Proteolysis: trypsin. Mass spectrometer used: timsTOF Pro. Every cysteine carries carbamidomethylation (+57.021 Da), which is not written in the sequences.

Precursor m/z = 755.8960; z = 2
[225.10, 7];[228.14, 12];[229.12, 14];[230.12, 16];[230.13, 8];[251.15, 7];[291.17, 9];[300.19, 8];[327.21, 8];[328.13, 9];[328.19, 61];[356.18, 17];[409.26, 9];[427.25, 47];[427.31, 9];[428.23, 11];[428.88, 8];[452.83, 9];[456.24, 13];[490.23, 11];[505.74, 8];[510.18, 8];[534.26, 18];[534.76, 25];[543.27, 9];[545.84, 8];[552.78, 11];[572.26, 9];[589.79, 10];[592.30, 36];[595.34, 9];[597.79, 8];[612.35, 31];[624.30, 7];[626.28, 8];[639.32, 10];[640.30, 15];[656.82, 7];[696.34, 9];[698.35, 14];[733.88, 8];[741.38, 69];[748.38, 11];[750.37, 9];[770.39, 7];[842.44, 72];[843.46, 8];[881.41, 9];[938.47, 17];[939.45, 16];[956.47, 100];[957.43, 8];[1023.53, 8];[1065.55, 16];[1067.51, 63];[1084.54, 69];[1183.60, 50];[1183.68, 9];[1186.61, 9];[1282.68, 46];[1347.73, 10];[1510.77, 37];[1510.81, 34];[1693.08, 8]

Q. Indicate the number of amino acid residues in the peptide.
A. It contains 14 residues.

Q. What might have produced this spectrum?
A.
1) VEVVQNTEALHSGK, 99%

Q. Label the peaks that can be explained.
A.
b2: 229.12
y3: 291.17
a3: 300.19
b3: 328.19
y4: 428.23
internal EVVQ: 456.24
y10-NH3++: 534.26
y11++: 592.30
y6: 612.35
y7: 741.38
b7: 770.39
y8: 842.44
y9-H2O: 938.47
y9-NH3: 939.45
y9: 956.47
b10-H2O: 1065.55
y10-NH3: 1067.51
y10: 1084.54
y11: 1183.60
y12: 1282.68

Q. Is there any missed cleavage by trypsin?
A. The peptide contains none.

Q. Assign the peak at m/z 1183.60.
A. Assignment for m/z 1183.60: y11, i.e. the last 11 residues (VQNTEALHSGK), charge 1+.